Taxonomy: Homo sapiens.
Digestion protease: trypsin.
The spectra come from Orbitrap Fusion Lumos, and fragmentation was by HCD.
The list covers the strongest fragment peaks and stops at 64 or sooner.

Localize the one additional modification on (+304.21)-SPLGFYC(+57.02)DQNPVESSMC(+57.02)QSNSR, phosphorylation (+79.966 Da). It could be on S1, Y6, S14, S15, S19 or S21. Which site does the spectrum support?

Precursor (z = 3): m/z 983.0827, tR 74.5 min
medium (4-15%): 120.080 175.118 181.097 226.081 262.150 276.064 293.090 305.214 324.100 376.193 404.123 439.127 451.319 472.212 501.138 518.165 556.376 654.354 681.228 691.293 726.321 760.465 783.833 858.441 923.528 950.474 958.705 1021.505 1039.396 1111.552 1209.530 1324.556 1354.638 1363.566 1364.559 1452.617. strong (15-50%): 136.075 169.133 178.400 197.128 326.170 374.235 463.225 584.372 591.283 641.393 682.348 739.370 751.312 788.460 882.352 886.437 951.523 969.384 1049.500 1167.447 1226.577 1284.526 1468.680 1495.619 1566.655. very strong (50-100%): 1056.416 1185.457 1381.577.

S1 is the modified position, so the peptide reads (+304.21)-S(+79.97)PLGFYC(+57.02)DQNPVESSMC(+57.02)QSNSR. S1 accounts for b3 at 682.348, b4 at 739.370 and b5 at 886.437, which Y6 cannot do. S1 accounts for y9 at 1056.416, y10 at 1185.457 and y12 at 1381.577, which S14 cannot do. Putting the modification on S1 matches y9 at 1056.416, y10 at 1185.457 and y12 at 1381.577; putting it on S15 does not.

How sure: 99%
Matched peaks:
m/z 1381.577: y12
m/z 1056.416: y9
m/z 1185.457: y10
m/z 969.384: y8
m/z 886.437: b5
m/z 788.460: b5-H3PO4
m/z 751.312: y6
m/z 169.133: int PV-CO
m/z 882.352: y7
m/z 682.348: b3
m/z 951.523: b6-H3PO4
m/z 136.075: Imm-Y
m/z 1049.500: b6
m/z 463.225: y4
m/z 739.370: b4
m/z 1468.680: b10-H3PO4
m/z 641.393: b4-H3PO4
m/z 197.128: int PV
m/z 1284.526: y11
m/z 326.170: int PVE
m/z 1167.447: y10-H2O
m/z 1495.619: y13
m/z 591.283: y5
m/z 584.372: b3-H3PO4
m/z 1566.655: b10
m/z 1226.577: b8-H3PO4
m/z 1364.559: y12-NH3
m/z 324.100: int YC(+57.02)
m/z 1363.566: y12-H2O
m/z 654.354: a3
m/z 404.123: int C(+57.02)DQ
m/z 1324.556: b8
m/z 276.064: int C(+57.02)D
m/z 120.080: Imm-F
m/z 691.293: y12(2+)
m/z 858.441: a5
m/z 439.127: int YC(+57.02)D
m/z 472.212: b1
m/z 1111.552: b7-H3PO4
m/z 1354.638: b9-H3PO4
m/z 262.150: y2
m/z 376.193: y3
m/z 518.165: int C(+57.02)DQN
m/z 175.118: y1
m/z 1021.505: a6
m/z 1452.617: b9
m/z 1209.530: b7
m/z 1039.396: y9-NH3
m/z 305.214: whole tag